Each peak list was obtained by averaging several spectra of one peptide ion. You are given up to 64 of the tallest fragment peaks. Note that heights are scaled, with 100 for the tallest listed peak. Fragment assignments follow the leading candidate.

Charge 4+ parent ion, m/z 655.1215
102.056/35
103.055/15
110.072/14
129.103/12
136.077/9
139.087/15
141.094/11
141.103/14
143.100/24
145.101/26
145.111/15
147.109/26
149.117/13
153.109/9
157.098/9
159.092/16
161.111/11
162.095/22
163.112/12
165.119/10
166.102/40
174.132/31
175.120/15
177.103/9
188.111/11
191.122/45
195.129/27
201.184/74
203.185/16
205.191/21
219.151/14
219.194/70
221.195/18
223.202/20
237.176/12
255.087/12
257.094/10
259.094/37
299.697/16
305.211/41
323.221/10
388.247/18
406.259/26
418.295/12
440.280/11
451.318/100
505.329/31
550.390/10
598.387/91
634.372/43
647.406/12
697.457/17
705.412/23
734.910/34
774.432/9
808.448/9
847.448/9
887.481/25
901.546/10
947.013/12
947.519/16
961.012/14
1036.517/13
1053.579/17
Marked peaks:
  451.318 y1
  598.387 y2
  299.697 y2(2+)
  697.457 y3
  901.546 y5
  406.259 b1
  505.329 b2
  634.372 b3
  705.412 b4
  1036.517 b7
  734.910 b8(2+)
  808.448 b9(2+)
  887.481 b11(2+)
  961.012 b12(2+)
  774.432 b5-H2O
  102.056 immonium E
  305.211 whole tag
Leading candidate: (itraq8)-TVEASEDK(itraq8)FTGFVFK(itraq8)
Chance of being right: 99%
Formula: C100[13C]21H189N26[15N]3O34 | Calculated mass: 2616.4567 Da | Bond coverage: 12 of 14 | Order not shown by the fragments: S5-D7

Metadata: The sample was sourced from Escherichia coli. Frag. method: HCD.